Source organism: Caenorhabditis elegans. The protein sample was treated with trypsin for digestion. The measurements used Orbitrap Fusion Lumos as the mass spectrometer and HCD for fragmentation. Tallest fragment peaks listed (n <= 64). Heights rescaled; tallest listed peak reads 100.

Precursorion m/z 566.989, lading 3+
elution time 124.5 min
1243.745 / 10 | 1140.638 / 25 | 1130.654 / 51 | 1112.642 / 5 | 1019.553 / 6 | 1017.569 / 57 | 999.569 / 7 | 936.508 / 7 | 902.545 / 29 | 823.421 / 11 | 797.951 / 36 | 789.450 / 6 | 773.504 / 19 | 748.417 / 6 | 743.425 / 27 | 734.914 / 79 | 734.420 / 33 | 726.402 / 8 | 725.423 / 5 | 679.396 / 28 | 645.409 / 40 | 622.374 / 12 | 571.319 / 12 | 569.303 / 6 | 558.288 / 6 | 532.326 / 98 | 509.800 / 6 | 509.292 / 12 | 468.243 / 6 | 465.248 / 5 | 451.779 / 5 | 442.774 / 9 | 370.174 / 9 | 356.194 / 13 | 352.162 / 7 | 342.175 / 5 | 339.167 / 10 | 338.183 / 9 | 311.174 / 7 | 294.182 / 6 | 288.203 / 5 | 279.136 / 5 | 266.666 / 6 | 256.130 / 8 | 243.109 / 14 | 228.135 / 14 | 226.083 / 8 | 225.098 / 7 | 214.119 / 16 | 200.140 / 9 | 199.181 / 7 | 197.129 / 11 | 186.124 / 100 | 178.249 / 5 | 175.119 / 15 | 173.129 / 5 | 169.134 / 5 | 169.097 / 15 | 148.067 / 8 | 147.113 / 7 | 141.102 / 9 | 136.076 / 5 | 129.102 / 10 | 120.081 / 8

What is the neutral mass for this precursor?
The calculation (m/z − 1.00728) × 3 returns 1697.945 Da.

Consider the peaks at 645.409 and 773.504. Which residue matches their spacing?
A gap of 128.095 fits lysine (K), residue mass 128.095.

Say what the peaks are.
120.08 is imm F | 175.12 is y1 | 186.12 is a2 | 200.14 is int VQ-CO | 214.12 is b2 | 228.14 is int VQ | 243.11 is int QN | 266.67 is y4²⁺ | 288.20 is y2 | 342.18 is b3 | 356.19 is int QNI | 442.77 is y7-H2O²⁺ | 451.78 is y7²⁺ | 509.29 is y8²⁺ | 532.33 is y4 | 569.30 is b5 | 622.37 is y10²⁺ | 645.41 is y5 | 679.40 is y11²⁺ | 734.42 is y12-H2O²⁺ | 734.91 is y12-NH3²⁺ | 743.43 is y12²⁺ | 773.50 is y6 | 902.55 is y7 | 999.57 is y8-H2O | 1017.57 is y8 | 1112.64 is y9-H2O | 1130.65 is y9 | 1243.75 is y10

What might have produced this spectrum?
NVQNIIDEKLPFLR (prob. 99%)

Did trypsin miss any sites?
The enzyme failed to cut after K9, giving a count of 1.

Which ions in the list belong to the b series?
b2, b3 and b5.